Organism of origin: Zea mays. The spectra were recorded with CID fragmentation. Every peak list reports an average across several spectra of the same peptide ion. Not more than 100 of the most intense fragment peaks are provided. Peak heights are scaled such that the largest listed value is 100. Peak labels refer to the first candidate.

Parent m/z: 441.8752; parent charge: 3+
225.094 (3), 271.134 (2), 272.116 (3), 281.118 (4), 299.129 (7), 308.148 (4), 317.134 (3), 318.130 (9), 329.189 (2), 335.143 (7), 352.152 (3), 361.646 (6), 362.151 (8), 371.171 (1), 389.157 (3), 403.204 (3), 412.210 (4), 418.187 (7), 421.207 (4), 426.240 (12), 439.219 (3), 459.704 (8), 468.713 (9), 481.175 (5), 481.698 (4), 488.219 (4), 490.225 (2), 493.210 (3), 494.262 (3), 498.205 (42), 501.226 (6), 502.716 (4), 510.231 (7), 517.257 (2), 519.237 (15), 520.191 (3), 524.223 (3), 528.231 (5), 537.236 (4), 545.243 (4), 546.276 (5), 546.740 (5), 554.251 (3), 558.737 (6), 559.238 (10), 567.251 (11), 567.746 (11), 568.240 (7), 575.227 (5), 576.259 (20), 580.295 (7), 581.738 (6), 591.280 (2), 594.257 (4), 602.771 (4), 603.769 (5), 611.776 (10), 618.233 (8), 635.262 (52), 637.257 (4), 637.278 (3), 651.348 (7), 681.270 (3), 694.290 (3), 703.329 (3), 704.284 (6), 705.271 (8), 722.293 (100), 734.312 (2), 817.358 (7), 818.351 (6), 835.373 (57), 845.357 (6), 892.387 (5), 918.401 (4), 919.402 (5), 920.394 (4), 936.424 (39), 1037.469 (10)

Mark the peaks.
int(SH) (225.094); y2-H2O (317.134); y4(2+) (318.130); y2 (335.143); y5(2+) (361.646); y6(2+) (418.187); int(TLSH) (439.219); y7-H2O(2+) (459.704); y7(2+) (468.713); y3-NH3 (481.175); y3 (498.205); y8-H2O(2+) (510.231); y8(2+) (519.237); y9-H2O(2+) (567.251); y9-NH3(2+) (567.746); y9-NH3(2+) iso1 (568.240); y9(2+) (576.259); y10-H2O(2+) (602.771); y10(2+) (611.776); y4-NH3 (618.233); y4 (635.262); y5-H2O (704.284); y5-NH3 (705.271); y5 (722.293); y6-H2O (817.358); y6-NH3 (818.351); y6 (835.373); y7-H2O (918.401); y7-NH3 (919.402); y7-NH3 iso1 (920.394); y7 (936.424); y8 (1037.469)

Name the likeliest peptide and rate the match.
#1 TANTTLSHYC(+57.02)R (prob. 0.99)

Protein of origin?
Ribulose bisphosphate carboxylase large chain (rbcL, P00874), residues 275 to 285.

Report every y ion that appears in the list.
y2, y3, y4, y5, y6, y7, y8, y9 and y10.